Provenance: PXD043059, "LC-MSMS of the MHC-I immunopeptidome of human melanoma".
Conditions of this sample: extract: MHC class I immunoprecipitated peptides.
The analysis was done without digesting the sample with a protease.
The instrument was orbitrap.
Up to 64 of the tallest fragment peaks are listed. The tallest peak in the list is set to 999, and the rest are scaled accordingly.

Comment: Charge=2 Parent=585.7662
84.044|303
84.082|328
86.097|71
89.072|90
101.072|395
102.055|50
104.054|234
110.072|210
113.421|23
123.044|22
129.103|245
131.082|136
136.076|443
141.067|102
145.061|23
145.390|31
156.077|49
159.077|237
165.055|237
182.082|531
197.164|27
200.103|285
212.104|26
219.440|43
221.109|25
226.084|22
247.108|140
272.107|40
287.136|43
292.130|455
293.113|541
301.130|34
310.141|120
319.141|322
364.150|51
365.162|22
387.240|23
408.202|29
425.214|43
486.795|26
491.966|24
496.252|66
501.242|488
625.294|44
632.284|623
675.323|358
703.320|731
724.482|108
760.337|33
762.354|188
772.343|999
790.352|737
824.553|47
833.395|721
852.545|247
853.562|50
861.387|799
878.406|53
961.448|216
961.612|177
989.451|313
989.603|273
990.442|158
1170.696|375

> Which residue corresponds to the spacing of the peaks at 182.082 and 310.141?
Between the peaks lies a gap of 128.059, matching glutamine (Q), for which the residue mass is 128.059.

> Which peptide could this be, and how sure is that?
RASGEMASAQY (confidence 99%)

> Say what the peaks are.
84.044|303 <E-H2O immonium>
84.082|328 <?>
86.097|71 <?>
89.072|90 <?>
101.072|395 <Q immonium>
102.055|50 <E immonium>
104.054|234 <M immonium>
110.072|210 <?>
113.421|23 <?>
123.044|22 <?>
129.103|245 <?>
131.082|136 <int(AS-CO)>
136.076|443 <Y immonium>
141.067|102 <int(AS-H2O)>
145.061|23 <int(SG)>
145.390|31 <?>
156.077|49 <?>
159.077|237 <int(AS)>
165.055|237 <?>
182.082|531 <y1>
197.164|27 <?>
200.103|285 <int(AQ)>
212.104|26 <?>
219.440|43 <?>
221.109|25 <?>
226.084|22 <?>
247.108|140 <?>
272.107|40 <?>
287.136|43 <int(SAQ)>
292.130|455 <y2-H2O>
293.113|541 <y2-NH3>
301.130|34 <?>
310.141|120 <y2>
319.141|322 <?>
364.150|51 <y3-NH3>
365.162|22 <?>
387.240|23 <?>
408.202|29 <?>
425.214|43 <?>
486.795|26 <?>
491.966|24 <?>
496.252|66 <?>
501.242|488 <b5>
625.294|44 <?>
632.284|623 <b6>
675.323|358 <a7>
703.320|731 <b7>
724.482|108 <?>
760.337|33 <?>
762.354|188 <a8>
772.343|999 <b8-H2O>
790.352|737 <b8>
824.553|47 <?>
833.395|721 <a9>
852.545|247 <?>
853.562|50 <?>
861.387|799 <b9>
878.406|53 <?>
961.448|216 <a10>
961.612|177 <?>
989.451|313 <b10>
989.603|273 <?>
990.442|158 <?>
1170.696|375 <?>

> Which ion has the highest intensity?
It is b8-H2O at m/z 772.343: the first 8 residues (RASGEMAS), charge 1+ after loss of water.

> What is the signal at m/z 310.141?
Assignment for m/z 310.141: y2, i.e. the last 2 residues (QY), charge 1+.